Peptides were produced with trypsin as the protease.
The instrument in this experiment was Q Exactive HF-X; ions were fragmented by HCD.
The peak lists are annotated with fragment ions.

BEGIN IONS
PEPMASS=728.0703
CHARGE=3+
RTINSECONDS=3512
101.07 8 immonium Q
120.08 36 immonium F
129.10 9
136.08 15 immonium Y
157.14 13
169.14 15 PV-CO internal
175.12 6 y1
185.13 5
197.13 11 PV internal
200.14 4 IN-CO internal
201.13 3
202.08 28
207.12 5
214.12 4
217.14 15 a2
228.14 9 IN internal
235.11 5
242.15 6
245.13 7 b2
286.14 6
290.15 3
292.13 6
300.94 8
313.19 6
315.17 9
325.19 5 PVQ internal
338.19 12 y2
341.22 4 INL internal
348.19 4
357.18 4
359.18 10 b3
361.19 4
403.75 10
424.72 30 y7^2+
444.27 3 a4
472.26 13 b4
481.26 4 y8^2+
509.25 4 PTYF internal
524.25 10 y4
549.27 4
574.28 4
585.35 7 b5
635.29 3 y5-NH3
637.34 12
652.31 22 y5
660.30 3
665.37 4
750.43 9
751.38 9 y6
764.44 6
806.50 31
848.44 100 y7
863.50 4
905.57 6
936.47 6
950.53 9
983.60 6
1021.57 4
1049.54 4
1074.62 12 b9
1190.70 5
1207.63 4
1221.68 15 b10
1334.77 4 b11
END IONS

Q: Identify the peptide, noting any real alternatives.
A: MINLLKPTYFIPVQGEYR - 0.99

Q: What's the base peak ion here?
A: The signal at m/z 848.44 is annotated y7: the last 7 residues (PVQGEYR), charge 1+.

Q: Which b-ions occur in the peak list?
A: b2, b3, b4, b5, b9, b10 and b11.